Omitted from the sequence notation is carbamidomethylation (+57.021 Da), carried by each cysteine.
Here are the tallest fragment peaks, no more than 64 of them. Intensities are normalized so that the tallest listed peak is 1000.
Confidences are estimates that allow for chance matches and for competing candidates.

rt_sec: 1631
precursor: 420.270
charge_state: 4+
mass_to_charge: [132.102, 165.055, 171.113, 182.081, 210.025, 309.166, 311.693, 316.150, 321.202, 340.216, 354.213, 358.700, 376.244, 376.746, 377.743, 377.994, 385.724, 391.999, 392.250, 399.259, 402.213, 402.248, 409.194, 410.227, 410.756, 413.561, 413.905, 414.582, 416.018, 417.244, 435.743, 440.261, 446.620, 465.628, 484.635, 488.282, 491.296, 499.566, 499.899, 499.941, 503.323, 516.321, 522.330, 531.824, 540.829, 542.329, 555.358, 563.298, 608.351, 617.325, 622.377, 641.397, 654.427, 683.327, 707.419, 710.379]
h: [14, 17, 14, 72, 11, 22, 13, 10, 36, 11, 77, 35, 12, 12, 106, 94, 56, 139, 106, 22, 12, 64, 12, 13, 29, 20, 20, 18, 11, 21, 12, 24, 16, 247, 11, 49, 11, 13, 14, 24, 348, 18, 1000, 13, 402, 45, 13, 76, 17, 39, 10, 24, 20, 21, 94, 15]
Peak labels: 132.10 y1 +L, 446.62 y11+++, 465.63 y12+++ +G, 377.74 y13++++ +L, 522.33 y14+++ +G, 392.00 y14++++, 171.11 b2 +IG, 516.32 b14+++, 416.02 p-NH3++++, 377.99 y13++++ iso1, 392.25 y14++++ iso1
Leading candidate: IGLGGKILPRRQTRL (prob. 70%)

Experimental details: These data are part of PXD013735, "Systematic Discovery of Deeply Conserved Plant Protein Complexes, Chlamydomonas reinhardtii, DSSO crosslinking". The analysed material came from Chlamydomonas reinhardtii. Sample conditions: run type: fraction series; strain: UTEX 90; material: whole-cell native extract; treatment: DSSO crosslinking (0.5 mM, 1 hour); extract: size exclusion chromatography fraction of native extract; fraction: SEC fraction 15. Digestion was done with chymotrypsin. The spectra come from Orbitrap Fusion Lumos, and fragmentation was by CID.